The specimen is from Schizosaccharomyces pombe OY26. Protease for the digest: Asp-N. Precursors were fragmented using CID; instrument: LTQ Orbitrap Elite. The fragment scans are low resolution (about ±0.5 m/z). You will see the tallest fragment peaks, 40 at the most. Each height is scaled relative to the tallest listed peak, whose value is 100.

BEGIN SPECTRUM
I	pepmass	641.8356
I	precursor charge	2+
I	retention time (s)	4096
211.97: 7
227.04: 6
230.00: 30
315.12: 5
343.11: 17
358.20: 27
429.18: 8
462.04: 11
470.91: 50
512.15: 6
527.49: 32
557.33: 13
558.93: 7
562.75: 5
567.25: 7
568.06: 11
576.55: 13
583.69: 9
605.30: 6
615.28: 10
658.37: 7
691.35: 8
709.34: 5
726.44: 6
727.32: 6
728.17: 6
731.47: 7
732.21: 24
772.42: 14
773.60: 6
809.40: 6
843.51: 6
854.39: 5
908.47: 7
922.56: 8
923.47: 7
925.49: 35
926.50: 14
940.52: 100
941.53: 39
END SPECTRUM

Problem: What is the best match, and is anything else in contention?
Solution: DNLPANTKAPEL [99%]

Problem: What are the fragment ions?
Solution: 358.20 is y3+ +PEL, 429.18 is y4+ +A, 557.33 is y5+ +K, 658.37 is y6+ +T, 772.42 is y7+ +N, 843.51 is y8+ +A, 940.52 is y9+ +P, 470.91 is y9++, 527.49 is y10++ +L, 230.00 is b2+ +DN, 343.11 is b3+ +L, 726.44 is b7+, 854.39 is b8+ +K, 925.49 is b9+ +A, 576.55 is b11++ +PE, 922.56 is y9-H2O+, 462.04 is y9-H2O++, 211.97 is b2-H2O+, 709.34 is b7-NH3+, 908.47 is b9-NH3+, 315.12 is a3+, 773.60 is y7+ isotope, 926.50 is b9+ isotope, 941.53 is y9+ isotope

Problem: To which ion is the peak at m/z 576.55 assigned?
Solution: At m/z 576.55: b11++, corresponding to the first 11 residues (DNLPANTKAPE), charge 2+.